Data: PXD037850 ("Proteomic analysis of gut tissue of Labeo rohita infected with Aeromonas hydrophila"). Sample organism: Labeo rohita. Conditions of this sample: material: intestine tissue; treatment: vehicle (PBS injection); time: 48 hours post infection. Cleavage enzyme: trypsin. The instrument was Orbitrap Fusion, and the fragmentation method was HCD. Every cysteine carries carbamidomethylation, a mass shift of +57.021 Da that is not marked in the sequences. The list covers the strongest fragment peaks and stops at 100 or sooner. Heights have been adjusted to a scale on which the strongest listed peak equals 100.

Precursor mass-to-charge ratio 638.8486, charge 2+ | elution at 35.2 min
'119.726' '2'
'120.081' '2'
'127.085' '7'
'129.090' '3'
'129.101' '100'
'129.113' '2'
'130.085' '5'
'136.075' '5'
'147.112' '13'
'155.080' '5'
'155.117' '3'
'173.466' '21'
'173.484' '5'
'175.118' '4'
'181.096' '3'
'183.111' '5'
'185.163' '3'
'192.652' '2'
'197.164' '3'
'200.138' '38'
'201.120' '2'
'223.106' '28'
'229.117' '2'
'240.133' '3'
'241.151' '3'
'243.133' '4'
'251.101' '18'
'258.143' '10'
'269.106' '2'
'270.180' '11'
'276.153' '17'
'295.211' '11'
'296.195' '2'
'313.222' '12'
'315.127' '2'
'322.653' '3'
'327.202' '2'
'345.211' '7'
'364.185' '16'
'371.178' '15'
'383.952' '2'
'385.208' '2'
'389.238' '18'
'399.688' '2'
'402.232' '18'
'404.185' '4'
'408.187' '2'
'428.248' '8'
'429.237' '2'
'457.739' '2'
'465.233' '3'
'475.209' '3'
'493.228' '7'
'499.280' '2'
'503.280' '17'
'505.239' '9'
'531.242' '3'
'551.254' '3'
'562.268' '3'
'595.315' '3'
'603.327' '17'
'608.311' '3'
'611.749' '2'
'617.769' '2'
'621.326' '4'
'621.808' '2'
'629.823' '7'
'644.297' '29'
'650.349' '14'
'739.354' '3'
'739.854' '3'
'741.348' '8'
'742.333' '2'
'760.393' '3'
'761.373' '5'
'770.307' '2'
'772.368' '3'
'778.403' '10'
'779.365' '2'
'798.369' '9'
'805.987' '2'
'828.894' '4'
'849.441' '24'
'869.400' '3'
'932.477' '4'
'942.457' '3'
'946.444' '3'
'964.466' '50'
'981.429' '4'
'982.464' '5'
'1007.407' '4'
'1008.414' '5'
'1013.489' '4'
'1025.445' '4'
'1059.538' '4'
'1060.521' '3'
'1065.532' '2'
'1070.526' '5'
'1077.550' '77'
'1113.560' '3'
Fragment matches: 147.112 -> y1, 345.211 -> y3, 402.232 -> y4, 503.280 -> y5, 650.349 -> y6, 778.403 -> y7, 849.441 -> y8, 964.466 -> y9, 1077.550 -> y10, 603.327 -> y11^2, 200.138 -> b2, 313.222 -> b3, 428.248 -> b4, 499.280 -> b5, 932.477 -> b9, 129.101 -> y1-18, 130.085 -> y1-17, 327.202 -> y3-18, 385.208 -> y4-17, 760.393 -> y7-18, 761.373 -> y7-17, 1059.538 -> y10-18, 1060.521 -> y10-17, 183.111 -> b2-17, 295.211 -> b3-18, 296.195 -> b3-17, 457.739 -> b9-18^2, 1113.560 -> b11-17, 127.085 -> GP-28 internal, 155.080 -> GP internal, 201.120 -> LD-28 internal, 229.117 -> LD internal, 315.127 -> DAQ internal, 120.081 -> imm(F)
Possible identities: {"AKLDAQFTGPTK": "99%"}
Mods: none
Theoretical neutral mass: 1275.6823 Da
Precursor error: +0.3 ppm
Cleavages seen: 10 of 11
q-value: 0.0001
Neutral mass: 1275.683 Da